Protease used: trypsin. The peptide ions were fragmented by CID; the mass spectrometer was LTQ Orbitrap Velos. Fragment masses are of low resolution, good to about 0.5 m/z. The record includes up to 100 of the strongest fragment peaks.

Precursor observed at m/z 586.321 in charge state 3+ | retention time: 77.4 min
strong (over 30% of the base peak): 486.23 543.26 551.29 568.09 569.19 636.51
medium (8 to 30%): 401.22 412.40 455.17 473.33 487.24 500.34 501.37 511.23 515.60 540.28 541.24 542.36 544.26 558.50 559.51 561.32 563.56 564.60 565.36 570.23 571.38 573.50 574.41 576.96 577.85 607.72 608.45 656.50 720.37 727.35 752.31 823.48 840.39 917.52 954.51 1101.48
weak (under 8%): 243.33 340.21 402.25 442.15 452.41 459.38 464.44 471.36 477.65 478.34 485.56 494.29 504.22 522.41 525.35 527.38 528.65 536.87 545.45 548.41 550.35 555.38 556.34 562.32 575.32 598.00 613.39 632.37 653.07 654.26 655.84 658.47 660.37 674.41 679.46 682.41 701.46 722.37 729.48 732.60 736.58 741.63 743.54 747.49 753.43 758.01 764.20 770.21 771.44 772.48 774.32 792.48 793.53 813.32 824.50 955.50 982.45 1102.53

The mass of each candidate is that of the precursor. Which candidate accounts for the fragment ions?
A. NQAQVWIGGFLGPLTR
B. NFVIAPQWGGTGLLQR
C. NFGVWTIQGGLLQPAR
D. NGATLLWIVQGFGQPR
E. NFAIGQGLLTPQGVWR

Candidate A, NQAQVWIGGFLGPLTR. Tally of matched b and y ions: 18 for A, 5 for B, 3 for C, 5 for D and 3 for E.

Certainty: very high, 99%
Identified fragments:
486.23,y4
543.26,y5
656.50,y6
917.52,y9
459.38,y9^2+
658.47,y12^2+
722.37,y13^2+
758.01,y14^2+
442.15,b4
541.24,b5
727.35,b6
840.39,b7
954.51,b9
1101.48,b10
551.29,b10^2+
607.72,b11^2+
636.51,b12^2+
487.24,y4 isotope
542.36,b5 isotope
544.26,y5 isotope
955.50,b9 isotope
1102.53,b10 isotope